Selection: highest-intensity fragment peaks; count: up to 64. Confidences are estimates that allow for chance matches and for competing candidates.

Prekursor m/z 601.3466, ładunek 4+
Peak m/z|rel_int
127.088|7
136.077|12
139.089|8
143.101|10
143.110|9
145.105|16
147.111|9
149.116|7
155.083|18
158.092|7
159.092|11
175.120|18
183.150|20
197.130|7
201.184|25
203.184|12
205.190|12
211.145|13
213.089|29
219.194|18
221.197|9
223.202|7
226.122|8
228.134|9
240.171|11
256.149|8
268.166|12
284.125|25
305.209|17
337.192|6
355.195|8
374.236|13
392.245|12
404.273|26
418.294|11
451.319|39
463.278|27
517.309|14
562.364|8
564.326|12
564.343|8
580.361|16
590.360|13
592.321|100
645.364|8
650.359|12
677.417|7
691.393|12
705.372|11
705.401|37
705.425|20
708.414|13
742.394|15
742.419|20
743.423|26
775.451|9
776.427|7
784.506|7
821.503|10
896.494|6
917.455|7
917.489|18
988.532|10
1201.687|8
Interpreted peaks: 228.134: internal-AVG, 268.166: internal-GPI, 284.125: internal-PDA, 392.245: b1, 451.319: y1, 463.278: b2, 564.326: a3, 580.361: y2, 592.321: b3, 677.417: a4, 691.393: y3-NH3, 705.401: b4, 708.414: y3, 821.503: y4, 917.489: b6, 988.532: b7, 1201.687: precursor++
Best candidate: [iTRAQ8plex]-SAELPDAVGPIVQLQEK[iTRAQ8plex] (firm)
Molecular formula: C93[13C]14H180N26[15N]2O33 | Bonds covered: 10 of 16 | Protein: KH domain-containing RNA-binding protein QKI (QKI, Q7JJZ8) | Protein positions: 69-85 | Taxon: Felis catus | Precursor neutral mass: 2401.357 Da | Order not shown by the fragments: P5-D6, V8-Q13

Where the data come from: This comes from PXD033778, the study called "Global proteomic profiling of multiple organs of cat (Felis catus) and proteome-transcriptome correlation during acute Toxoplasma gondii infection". The analysed material came from Felis catus. Recorded for this sample: time: 7 days post-infection. The digestion used trypsin. The instrument was TripleTOF 5600.